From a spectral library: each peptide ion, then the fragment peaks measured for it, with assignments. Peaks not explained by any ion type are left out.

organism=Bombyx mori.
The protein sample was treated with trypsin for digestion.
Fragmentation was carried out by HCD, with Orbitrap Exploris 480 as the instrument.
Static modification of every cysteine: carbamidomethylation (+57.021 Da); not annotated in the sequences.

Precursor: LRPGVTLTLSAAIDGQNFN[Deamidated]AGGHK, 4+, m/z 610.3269
1. 584.279 <100> "y6+"
2. 469.252 <83> "y5+"
3. 187.145 <82> "internal-TL-CO"
4. 820.508 <73> "b8-H2O+"
5. 624.381 <69> "b6+"
6. 737.465 <64> "b7+"
7. 1145.507 <59> "y11+"
8. 838.523 <58> "b8+"
9. 230.114 <56> "internal-SAA"
10. 215.140 <49> "internal-TL"
11. 1030.481 <47> "y10+"
12. 845.395 <43> "y8+"
13. 606.371 <38> "b6-H2O+"
14. 253.167 <37> "b2-NH3+"
15. 709.474 <36> "a7+"
16. 398.217 <34> "y4+"
17. 419.762 <33> "b8++"
18. 410.758 <31> "b8-H2O++"
19. 270.193 <27> "b2+"
20. 523.339 <24> "b5+"
21. 254.150 <23> "internal-PGV"
22. 731.351 <23> "y7+"
23. 495.343 <21> "a5+"
24. 201.124 <19> "internal-VT"
25. 343.200 <19> "internal-LSAA"
26. 284.170 <18> "y2+"
27. 1258.569 <18> "y12+"
28. 810.518 <17> "a8+"
Conf.: confident